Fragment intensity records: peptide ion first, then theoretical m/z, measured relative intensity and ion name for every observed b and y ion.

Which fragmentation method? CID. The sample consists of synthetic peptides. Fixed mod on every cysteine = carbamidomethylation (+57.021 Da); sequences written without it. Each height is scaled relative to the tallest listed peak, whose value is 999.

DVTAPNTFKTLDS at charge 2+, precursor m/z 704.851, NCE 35
1022.52 : 999 "y9",
652.33 : 619 "b12++",
1188.63 : 367 "b11",
597.80 : 316 "y11++",
598.28 : 316 "b6",
511.76 : 278 "y9++",
563.30 : 186 "y5",
594.82 : 181 "b11++",
1075.54 : 126 "b10",
846.40 : 119 "b8",
387.19 : 117 "b4",
1093.55 : 115 "y10",
547.28 : 96 "y10++",
974.49 : 93 "b9",
316.15 : 88 "b3",
538.27 : 72 "b10++",
1194.60 : 71 "y11",
221.08 : 61 "y2",
811.42 : 40 "y7",
435.21 : 39 "y4",
215.10 : 37 "b2",
710.37 : 28 "y6",
925.46 : 18 "y8",
334.16 : 14 "y3",
484.24 : 10 "b5",
647.34 : 9 "y12++",
1303.65 : 7 "b12",
487.75 : 7 "b9++",
406.21 : 4 "y7++",
463.23 : 3 "y8++",
699.33 : 1 "b7"

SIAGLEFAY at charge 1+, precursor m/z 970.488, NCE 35
789.41 : 999 "b8",
770.37 : 341 "y7",
718.38 : 306 "b7",
642.31 : 255 "y5",
571.31 : 207 "b6",
529.23 : 177 "y4",
699.33 : 92 "y6",
442.27 : 44 "b5",
400.19 : 18 "y3",
329.18 : 14 "b4",
883.46 : 5 "y8",
272.16 : 1 "b3"

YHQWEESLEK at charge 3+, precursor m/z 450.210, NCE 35
605.31 : 999 "y5",
372.66 : 659 "b5++",
476.27 : 587 "y4",
437.18 : 504 "b6++",
615.27 : 342 "b4",
308.14 : 324 "b4++",
301.13 : 175 "b2",
744.31 : 173 "b5",
429.19 : 150 "b3",
389.24 : 147 "y3",
601.76 : 128 "b9++",
734.36 : 124 "y6",
276.16 : 93 "y2",
480.70 : 87 "b7++",
147.11 : 60 "y1",
238.64 : 49 "y4++",
524.75 : 49 "y8++",
303.16 : 48 "y5++",
593.28 : 47 "y9++",
460.72 : 37 "y7++",
537.24 : 35 "b8++",
873.35 : 27 "b6",
215.10 : 20 "b3++",
367.68 : 20 "y6++",
195.12 : 11 "y3++",
960.38 : 7 "b7",
151.07 : 2 "b2++"

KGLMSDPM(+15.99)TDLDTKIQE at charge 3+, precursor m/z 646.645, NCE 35
895.94 : 999 "b16++",
831.91 : 374 "b15++",
603.28 : 255 "b11++",
733.37 : 233 "y6",
546.74 : 179 "b10++",
905.42 : 151 "y16++",
632.31 : 148 "b6",
517.28 : 114 "b5",
517.30 : 114 "y4",
618.35 : 111 "y5",
775.37 : 105 "b14++",
711.32 : 88 "b13++",
711.33 : 88 "y12++",
846.46 : 71 "y7",
531.77 : 56 "y9++",
430.25 : 43 "b4",
259.14 : 41 "b5++",
259.15 : 41 "y4++",
605.29 : 41 "y10++",
276.12 : 37 "y2",
1092.47 : 37 "b10",
876.40 : 34 "b8",
660.79 : 32 "b12++",
389.20 : 32 "y3",
489.23 : 31 "b9++",
481.25 : 27 "y8++",
961.48 : 27 "y8",
820.36 : 26 "y14++",
729.36 : 26 "b7",
423.73 : 20 "y7++",
653.81 : 19 "y11++",
1062.53 : 14 "y9",
299.21 : 8 "b3",
365.18 : 7 "b7++",
977.44 : 5 "b9",
367.19 : 4 "y6++",
1209.57 : 3 "y10",
309.68 : 3 "y5++",
1205.55 : 3 "b11",
1320.58 : 3 "b12",
1508.68 : 1 "y13"

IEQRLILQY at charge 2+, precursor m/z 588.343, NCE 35
497.81 : 999 "b8++",
753.46 : 740 "b6",
866.55 : 528 "b7",
423.22 : 307 "y3",
310.14 : 163 "y2",
994.60 : 123 "b8",
640.38 : 91 "b5",
933.55 : 77 "y7",
433.78 : 73 "b7++",
243.13 : 55 "b2",
536.31 : 43 "y4",
527.29 : 39 "b4",
182.08 : 33 "y1",
805.49 : 26 "y6",
377.23 : 26 "b6++",
467.28 : 18 "y7++",
649.39 : 17 "y5",
371.19 : 15 "b3",
531.80 : 11 "y8++",
1062.59 : 6 "y8",
403.25 : 1 "y6++",
320.69 : 1 "b5++",
264.15 : 1 "b4++"

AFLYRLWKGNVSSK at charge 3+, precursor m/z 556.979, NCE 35
725.91 : 999 "y12++",
669.37 : 186 "y11++",
591.31 : 161 "y6",
799.45 : 78 "y13++",
219.11 : 68 "b2",
719.40 : 66 "y7",
718.40 : 58 "b12++",
950.52 : 58 "b7",
764.45 : 33 "b6",
761.91 : 23 "b13++",
587.84 : 19 "y10++",
360.21 : 18 "y7++",
651.36 : 17 "b5",
332.20 : 17 "b3",
321.18 : 11 "y3",
453.25 : 11 "y8++",
234.14 : 9 "y2",
568.32 : 8 "b9++",
905.48 : 8 "y8",
420.25 : 7 "y4",
625.35 : 7 "b10++",
674.88 : 5 "b11++",
495.26 : 5 "b4",
1018.57 : 5 "y9",
1078.62 : 4 "b8",
509.79 : 4 "y9++",
326.18 : 3 "b5++",
267.65 : 1 "y5++",
296.16 : 1 "y6++",
1174.67 : 1 "y10",
1135.64 : 1 "b9",
1337.73 : 1 "y11",
161.09 : 1 "y3++"

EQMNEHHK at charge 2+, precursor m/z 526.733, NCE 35
462.21 : 999 "y7++",
795.36 : 828 "y6",
453.68 : 694 "b7++",
906.35 : 685 "b7",
284.17 : 562 "y2",
664.32 : 559 "y5",
421.23 : 518 "y3",
769.29 : 363 "b6",
398.18 : 360 "y6++",
550.27 : 268 "y4",
258.11 : 243 "b2",
503.19 : 229 "b4",
389.15 : 223 "b3",
632.23 : 188 "b5",
923.42 : 132 "y7",
385.15 : 85 "b6++",
332.66 : 78 "y5++",
147.11 : 10 "y1"

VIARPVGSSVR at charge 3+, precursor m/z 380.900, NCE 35
464.77 : 999 "y9++",
213.16 : 439 "b2",
521.31 : 359 "y10++",
505.27 : 34 "y5",
361.22 : 12 "y3",
701.39 : 10 "y7",
448.25 : 10 "y4",
284.20 : 9 "b3",
351.20 : 7 "y7++",
224.63 : 6 "y4++",
347.22 : 6 "b7++",
636.42 : 6 "b6",
269.18 : 5 "b5++",
274.19 : 5 "y2",
440.30 : 4 "b4",
175.12 : 4 "y1",
220.65 : 4 "b4++",
693.44 : 4 "b7",
253.14 : 3 "y5++",
434.26 : 3 "b9++",
483.79 : 2 "b10++",
604.34 : 2 "y6",
302.67 : 1 "y6++",
537.35 : 1 "b5",
181.11 : 1 "y3++",
780.47 : 1 "b8",
867.50 : 1 "b9",
137.60 : 1 "y2++"

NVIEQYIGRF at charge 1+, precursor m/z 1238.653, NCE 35
783.41 : 999 "y6",
1073.57 : 550 "b9",
747.37 : 241 "b6",
860.45 : 130 "b7",
655.36 : 91 "y5",
1124.61 : 69 "y9",
912.46 : 63 "y7",
584.30 : 52 "b5",
1025.54 : 50 "y8",
492.29 : 46 "y4",
456.25 : 37 "b4",
917.47 : 30 "b8",
379.21 : 20 "y3"